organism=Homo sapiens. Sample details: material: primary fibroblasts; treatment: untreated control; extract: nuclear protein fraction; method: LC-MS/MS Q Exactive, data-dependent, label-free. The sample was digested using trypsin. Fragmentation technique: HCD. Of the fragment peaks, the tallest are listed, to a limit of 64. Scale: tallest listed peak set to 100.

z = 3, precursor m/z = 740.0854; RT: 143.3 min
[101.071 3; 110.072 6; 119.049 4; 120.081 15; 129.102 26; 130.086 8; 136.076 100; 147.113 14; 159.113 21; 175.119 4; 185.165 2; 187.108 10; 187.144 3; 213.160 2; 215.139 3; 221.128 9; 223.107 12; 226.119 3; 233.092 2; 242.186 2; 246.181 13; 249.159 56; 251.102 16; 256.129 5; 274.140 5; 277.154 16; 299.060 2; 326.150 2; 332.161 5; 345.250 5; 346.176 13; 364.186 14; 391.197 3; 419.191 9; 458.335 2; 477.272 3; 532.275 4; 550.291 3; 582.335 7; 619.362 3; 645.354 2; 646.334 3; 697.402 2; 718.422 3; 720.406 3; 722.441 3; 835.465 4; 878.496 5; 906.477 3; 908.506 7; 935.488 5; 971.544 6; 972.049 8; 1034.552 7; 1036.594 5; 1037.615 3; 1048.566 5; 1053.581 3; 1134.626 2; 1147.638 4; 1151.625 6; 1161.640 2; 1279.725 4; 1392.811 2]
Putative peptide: LYSVSYLLKDKGEYTLVVK
Match confidence: 99%
Modifications: none | Theoretical neutral mass: 2217.2297 Da | Precursor error: +2.1 ppm | Matched intensity: 76% | Backbone bonds with an ion: 14 of 18 | Taxon: Homo sapiens | Neutral mass: 2217.234 Da | Order not fixed by the main ion series: L1-Y2, Y6-L7, G12-E13, Y14-T15
What each peak is:
  147.113 y1
  246.181 y2
  345.250 y3
  458.335 y4
  722.441 y6
  908.506 y8
  1036.594 y9
  1151.625 y10
  1279.725 y11
  1392.811 y12
  878.496 y15²⁺
  971.544 y17²⁺
  277.154 b2
  364.186 b3
  550.291 b5
  129.102 y1-H2O
  130.086 y1-NH3
  346.176 b3-H2O
  532.275 b5-H2O
  249.159 a2
  159.113 internal SV-CO
  185.165 internal LV-CO
  187.108 internal SV
  187.144 internal TL-CO
  213.160 internal LV
  215.139 internal TL
  223.107 internal YS-CO
  233.092 internal YS-H2O
  242.186 internal LK
  251.102 internal YS
  256.129 internal SVS-H2O
  274.140 internal SVS
  477.272 internal SYLL
  136.076 imm(Y)
  972.049 y17²⁺ 13C